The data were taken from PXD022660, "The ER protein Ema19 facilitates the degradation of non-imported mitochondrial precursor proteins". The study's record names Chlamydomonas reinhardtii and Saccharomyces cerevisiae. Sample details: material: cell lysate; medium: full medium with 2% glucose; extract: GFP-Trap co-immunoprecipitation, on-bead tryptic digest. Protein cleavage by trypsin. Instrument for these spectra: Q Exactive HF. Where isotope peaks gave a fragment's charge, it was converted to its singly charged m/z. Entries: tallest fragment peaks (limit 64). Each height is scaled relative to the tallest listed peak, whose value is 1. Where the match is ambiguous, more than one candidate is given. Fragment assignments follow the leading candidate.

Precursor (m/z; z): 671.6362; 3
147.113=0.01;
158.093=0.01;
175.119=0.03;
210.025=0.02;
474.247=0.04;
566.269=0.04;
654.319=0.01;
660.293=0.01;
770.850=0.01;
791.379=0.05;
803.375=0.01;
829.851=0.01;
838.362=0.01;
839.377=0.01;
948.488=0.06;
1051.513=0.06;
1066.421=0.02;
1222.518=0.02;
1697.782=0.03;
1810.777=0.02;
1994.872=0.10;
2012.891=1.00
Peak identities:
  175.119 y1 +R
  566.269 y5
  791.379 y7 +PQ
  474.247 y8 2+ +R
  770.850 y13 2+
  1066.421 b9
  1222.518 b10 +R
  660.293 b11 2+ +P
  838.362 b15 2+
  158.093 y1-NH3
  829.851 b15-NH3 2+
  2012.891 precursor
Suggested sequence: NSDRNSYNDRPQGGNYR (high, 90%)
Molecular formula: C80H121N31O31
Mass error: +1.1 ppm
Intensity explained: 79%
Cleavages seen: 7 of 16
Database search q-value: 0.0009
From protein: ATP-dependent RNA helicase DBP2 (DBP2, P24783)
Protein positions: 27-43
Organism: Saccharomyces cerevisiae
Precursor neutral mass: 2011.887 Da
Order not shown by the fragments: N1-R4, N5-D9, G13-N15